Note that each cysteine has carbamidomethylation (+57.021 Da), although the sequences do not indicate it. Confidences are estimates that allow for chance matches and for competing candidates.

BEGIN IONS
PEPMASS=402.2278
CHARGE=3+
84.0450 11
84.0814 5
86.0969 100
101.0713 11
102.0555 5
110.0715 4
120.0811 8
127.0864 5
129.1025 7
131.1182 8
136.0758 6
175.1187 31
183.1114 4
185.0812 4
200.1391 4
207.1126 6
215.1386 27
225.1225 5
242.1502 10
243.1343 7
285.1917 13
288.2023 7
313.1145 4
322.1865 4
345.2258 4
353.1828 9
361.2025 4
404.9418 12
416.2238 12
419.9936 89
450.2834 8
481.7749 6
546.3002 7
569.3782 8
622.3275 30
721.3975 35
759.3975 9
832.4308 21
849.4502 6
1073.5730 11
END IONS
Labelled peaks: 175.1187 y1 +R, 322.1865 y2 +F, 450.2834 y3 +K, 622.3275 y5 +GD, 721.3975 y6 +V, 361.2025 y6 2+, 849.4502 y7 +Q, 481.7749 y8 2+ +L, 546.3002 y9 2+ +E, 243.1343 b2 +IE, 832.4308 y7-NH3, 416.2238 y7-H2O 2+, 1073.5730 y9-H2O, 225.1225 b2-H2O, 215.1386 a2, 242.1502 int LQ, 84.0450 Imm-E-H2O, 84.0814 Imm-K-NH3, 86.0969 Imm-L/I, 101.0713 Imm-Q, 102.0555 Imm-E, 120.0811 Imm-F
Best hit: IELQVGDKFR, 0.99
Elemental formula: C54H89N15O16 | Precursor mass error: +0.3 ppm | Intensity explained: 64% | Bonds covered: 8 of 9 | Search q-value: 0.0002 | Protein match: Pyruvate kinase (pyk, A0A069PYA5) | Position in protein: 84-93 | Protein's organism: Pseudomonas aeruginosa | Order taken from the database: G6-D7

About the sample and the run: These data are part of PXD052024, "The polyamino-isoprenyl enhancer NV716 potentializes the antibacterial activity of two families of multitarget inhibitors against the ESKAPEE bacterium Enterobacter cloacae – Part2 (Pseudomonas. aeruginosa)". The analysed material came from Pseudomonas aeruginosa BWHPSA046. Sample details: strain: PAO1; material: total cell lysate; extract: streptavidin enrichment of desthiobiotin-clicked proteins. Cleaved with trypsin. The peptides were measured on Q Exactive Plus. Fragment peaks have been charge-reduced to 1+ wherever their charge could be determined.